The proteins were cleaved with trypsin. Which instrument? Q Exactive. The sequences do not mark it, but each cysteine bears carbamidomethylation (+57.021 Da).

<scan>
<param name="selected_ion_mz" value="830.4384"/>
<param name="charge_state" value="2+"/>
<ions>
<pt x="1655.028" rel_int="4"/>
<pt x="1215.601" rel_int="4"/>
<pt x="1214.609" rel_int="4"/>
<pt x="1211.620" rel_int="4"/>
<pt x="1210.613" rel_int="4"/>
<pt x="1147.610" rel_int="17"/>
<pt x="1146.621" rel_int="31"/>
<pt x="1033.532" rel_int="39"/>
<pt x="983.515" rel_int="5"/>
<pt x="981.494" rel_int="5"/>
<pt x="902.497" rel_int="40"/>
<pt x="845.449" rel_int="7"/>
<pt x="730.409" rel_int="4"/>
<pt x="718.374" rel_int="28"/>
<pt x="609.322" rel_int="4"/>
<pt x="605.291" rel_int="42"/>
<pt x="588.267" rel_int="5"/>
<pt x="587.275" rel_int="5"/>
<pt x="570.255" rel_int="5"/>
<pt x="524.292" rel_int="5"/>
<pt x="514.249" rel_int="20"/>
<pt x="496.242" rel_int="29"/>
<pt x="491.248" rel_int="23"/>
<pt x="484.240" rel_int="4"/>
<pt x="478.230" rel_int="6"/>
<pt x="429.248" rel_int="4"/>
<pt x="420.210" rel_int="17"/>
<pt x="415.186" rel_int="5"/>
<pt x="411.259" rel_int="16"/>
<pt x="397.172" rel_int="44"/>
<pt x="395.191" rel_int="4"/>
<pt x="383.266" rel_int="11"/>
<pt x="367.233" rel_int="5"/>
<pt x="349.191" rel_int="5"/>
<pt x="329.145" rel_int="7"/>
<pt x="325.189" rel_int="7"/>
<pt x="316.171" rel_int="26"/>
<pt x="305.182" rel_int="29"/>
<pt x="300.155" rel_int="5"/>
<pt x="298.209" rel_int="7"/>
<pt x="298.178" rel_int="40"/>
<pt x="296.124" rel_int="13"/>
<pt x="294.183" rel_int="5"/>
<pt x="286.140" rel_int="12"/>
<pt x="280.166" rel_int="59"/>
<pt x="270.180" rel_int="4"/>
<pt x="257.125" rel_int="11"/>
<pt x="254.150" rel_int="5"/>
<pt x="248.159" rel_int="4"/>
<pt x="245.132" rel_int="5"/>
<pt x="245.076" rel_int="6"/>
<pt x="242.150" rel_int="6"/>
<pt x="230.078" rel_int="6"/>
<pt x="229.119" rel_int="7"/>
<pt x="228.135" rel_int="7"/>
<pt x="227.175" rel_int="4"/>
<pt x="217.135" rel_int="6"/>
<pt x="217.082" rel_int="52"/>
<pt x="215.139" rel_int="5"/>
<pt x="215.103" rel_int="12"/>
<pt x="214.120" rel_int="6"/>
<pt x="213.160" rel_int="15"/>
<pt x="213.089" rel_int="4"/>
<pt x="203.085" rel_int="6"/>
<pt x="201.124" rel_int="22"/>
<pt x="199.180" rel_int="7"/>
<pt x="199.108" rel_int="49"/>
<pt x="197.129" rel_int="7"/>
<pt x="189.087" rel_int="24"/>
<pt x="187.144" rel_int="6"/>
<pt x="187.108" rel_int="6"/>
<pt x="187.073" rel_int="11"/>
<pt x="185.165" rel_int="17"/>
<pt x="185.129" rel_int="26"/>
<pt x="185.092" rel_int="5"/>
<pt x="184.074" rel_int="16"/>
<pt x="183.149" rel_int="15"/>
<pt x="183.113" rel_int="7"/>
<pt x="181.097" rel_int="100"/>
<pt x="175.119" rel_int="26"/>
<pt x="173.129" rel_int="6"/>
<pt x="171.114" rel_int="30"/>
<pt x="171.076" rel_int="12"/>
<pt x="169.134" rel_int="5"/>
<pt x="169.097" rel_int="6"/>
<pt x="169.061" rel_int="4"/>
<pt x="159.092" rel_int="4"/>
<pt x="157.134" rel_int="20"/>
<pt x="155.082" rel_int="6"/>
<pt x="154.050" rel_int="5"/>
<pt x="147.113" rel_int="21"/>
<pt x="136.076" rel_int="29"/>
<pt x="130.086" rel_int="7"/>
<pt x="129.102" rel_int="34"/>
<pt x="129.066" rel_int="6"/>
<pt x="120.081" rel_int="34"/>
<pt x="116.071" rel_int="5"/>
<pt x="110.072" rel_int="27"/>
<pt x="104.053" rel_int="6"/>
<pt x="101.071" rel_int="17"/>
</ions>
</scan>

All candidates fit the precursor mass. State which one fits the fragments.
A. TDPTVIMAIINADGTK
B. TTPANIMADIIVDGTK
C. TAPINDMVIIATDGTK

A = TDPTVIMAIINADGTK.

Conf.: very high
Labelled peaks: 104.053 = immonium M, 129.102 = y1-18, 130.086 = y1-17, 147.113 = y1, 189.087 = a2, 217.082 = b2, 248.159 = y2, 280.166 = internal PTV-18, 286.140 = a3, 296.124 = b3-18, 298.178 = internal PTV, 305.182 = y3, 316.171 = internal IMA, 397.172 = b4-18, 411.259 = internal PTVI, 415.186 = b4, 420.210 = y4, 491.248 = y5, 496.242 = b5-18, 514.249 = b5, 587.275 = y6-18, 588.267 = y6-17, 605.291 = y6, 609.322 = b6-18, 718.374 = y7, 902.497 = y9, 1033.532 = y10, 1146.621 = y11